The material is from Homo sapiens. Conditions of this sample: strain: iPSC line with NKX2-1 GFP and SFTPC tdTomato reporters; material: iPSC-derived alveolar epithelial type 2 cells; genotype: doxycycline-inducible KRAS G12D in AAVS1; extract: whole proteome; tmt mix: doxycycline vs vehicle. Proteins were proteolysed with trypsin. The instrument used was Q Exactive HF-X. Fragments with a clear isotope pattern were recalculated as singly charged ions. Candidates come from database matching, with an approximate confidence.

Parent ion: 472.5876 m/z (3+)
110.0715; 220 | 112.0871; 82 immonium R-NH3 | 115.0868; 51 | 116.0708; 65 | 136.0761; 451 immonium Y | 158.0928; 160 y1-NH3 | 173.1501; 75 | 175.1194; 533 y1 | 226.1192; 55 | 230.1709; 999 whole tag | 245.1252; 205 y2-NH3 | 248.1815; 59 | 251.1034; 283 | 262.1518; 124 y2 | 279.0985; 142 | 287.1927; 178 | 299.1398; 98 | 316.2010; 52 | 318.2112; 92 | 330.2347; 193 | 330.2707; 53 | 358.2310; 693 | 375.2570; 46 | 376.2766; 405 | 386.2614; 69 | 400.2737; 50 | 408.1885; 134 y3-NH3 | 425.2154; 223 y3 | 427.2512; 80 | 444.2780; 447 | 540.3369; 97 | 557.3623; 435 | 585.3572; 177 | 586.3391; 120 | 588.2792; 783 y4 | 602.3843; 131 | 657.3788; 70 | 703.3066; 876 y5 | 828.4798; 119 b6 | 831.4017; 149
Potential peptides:
#1 GANLK(+229.16)DYYSR (prob. 99%)
Molecular formula: C60[13C]4H99N16[15N]O19 | Precursor error: +0.1 ppm | Intensity explained: 51% | Bond coverage: 5 of 9 | Species: Homo sapiens | Precursor neutral mass: 1414.741 Da | Order not shown by the fragments: G1-K5